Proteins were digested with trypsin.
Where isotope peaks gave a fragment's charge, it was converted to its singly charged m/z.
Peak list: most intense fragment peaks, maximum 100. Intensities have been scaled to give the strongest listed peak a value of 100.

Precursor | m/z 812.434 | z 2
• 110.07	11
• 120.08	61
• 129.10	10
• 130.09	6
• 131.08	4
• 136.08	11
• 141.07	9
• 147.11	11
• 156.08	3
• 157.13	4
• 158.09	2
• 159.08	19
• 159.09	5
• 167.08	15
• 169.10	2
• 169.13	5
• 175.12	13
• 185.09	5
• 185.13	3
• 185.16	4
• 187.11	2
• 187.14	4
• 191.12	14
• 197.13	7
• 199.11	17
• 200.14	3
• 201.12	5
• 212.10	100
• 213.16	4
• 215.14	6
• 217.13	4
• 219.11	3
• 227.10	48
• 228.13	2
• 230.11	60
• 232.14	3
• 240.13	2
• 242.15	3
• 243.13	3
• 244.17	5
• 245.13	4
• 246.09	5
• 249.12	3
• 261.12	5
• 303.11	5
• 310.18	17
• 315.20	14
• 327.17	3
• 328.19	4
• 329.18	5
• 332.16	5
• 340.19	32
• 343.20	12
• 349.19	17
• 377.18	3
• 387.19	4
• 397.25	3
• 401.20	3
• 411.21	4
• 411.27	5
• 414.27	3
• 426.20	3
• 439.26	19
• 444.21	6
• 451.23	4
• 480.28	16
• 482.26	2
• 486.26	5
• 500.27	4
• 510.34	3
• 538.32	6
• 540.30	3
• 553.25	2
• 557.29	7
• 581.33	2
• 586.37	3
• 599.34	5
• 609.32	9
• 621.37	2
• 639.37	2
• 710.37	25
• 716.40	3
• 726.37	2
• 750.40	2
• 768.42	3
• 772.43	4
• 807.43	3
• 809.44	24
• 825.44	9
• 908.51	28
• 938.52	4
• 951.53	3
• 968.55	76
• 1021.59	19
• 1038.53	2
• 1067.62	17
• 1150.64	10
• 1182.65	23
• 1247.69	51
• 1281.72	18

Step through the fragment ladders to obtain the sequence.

Precursor m/z 812.434, charge 2+, neutral mass 1622.853 Da.

y ladder, starting at 19.018 for water plus a proton, read from the C-terminus:
y1 147.11: +128.09 = K
y2 310.18: +163.07 = Y
y4 480.28: +170.10 = perhaps A + V, or G + L/I (order unknown)
y5 609.32: +129.04 = E
y6 710.37: +101.05 = T
y7 809.44: +99.07 = V
y8 908.51: +99.07 = V
y9 1021.59: +113.08 = L/I
y10 1150.64: +129.05 = E
y11 1247.69: +97.05 = P
Last y ion to MH+: 376.17 = an unread stretch

b series, reading in from the N-terminus, initial value a proton (1.007):
b2 159.08: +158.07 = perhaps A + S, or G + T (order unknown)
b3 230.11: +71.03 = A
b4 377.18: +147.07 = F

Partial sequence: <158.07>AFPELVVTE<170.10>YK. Mass does not tell L from I, so L stands for either.

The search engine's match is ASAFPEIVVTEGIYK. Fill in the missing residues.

158.07 Da is AS, whose residues add up to 158.069.
170.10 Da is GI, whose residues add up to 170.106.
The whole peptide comes to 1622.856 Da, against 1622.853 measured.

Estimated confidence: 99%
Fragment assignments: 212.10 (b3-H2O), 120.08 (imm F), 230.11 (b3), 1247.69 (y11), 227.10 (PE internal), 340.19 (PEI internal), 908.51 (y8), 710.37 (y6), 809.44 (y7), 439.26 (PEIV internal), 1021.59 (y9), 159.08 (b2), 349.19 (a4), 310.18 (y2), 199.11 (PE-CO internal), 480.28 (y4), 191.12 (AF-CO internal), 136.08 (imm Y), 147.11 (y1), 1150.64 (y10), 129.10 (y1-H2O), 609.32 (y5), 141.07 (b2-H2O), 215.14 (EI-CO internal), 538.32 (PEIVV internal), 130.09 (y1-NH3), 201.12 (VT internal), 185.16 (IV-CO internal), 131.08 (a2), 213.16 (IV internal), 245.13 (FP internal), 217.13 (FP-CO internal), 387.19 (VTEG internal), 243.13 (EI internal), 219.11 (AF internal), 377.18 (b4), 401.20 (TEGI internal), 639.37 (PEIVVT internal)